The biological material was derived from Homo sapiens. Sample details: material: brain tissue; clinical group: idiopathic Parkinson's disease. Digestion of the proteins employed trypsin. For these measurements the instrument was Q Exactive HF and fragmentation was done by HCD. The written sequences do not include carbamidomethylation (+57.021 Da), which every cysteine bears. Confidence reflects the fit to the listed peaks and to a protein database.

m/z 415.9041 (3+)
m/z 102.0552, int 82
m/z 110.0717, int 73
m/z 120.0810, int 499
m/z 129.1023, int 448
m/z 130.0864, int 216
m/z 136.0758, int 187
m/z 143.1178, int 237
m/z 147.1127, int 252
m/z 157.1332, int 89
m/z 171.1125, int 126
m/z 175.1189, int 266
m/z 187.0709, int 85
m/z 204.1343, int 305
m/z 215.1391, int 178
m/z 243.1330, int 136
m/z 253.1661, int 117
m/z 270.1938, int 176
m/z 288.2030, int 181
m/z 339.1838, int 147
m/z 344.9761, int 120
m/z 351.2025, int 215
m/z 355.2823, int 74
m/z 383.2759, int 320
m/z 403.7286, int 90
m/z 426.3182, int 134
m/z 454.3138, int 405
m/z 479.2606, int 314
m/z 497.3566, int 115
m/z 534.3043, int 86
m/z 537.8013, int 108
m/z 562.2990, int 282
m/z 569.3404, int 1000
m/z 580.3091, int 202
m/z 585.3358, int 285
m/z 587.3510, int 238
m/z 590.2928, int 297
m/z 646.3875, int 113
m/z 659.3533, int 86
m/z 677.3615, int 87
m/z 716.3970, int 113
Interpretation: RLLADPTGAFGK (very high)
Modifications: none
Theoretical neutral mass: 1244.6877 Da
Precursor error: +2.2 ppm
Share of listed intensity explained: 64%
Bonds covered: 9 of 11
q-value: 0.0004
From protein: Peroxiredoxin-5, mitochondrial (PRDX5, P30044)
Organism: Homo sapiens
Precursor neutral mass: 1244.690 Da
Peptide ends: one end was not made by the enzyme
Order taken from the database: R1-L2, G8-A9
Peak assignments: 120.0810 = Imm-F | 129.1023 = y1-H2O | 130.0864 = y1-NH3 | 147.1127 = y1 | 187.0709 = internal AD | 204.1343 = y2 | 253.1661 = b2-NH3 | 270.1938 = b2 | 339.1838 = y7 2+ | 351.2025 = y3 | 355.2823 = a3 | 383.2759 = b3 | 403.7286 = b8-H2O 2+ | 426.3182 = a4 | 454.3138 = b4 | 479.2606 = y5 | 562.2990 = y6-H2O | 569.3404 = b5 | 580.3091 = y6 | 659.3533 = y7-H2O | 677.3615 = y7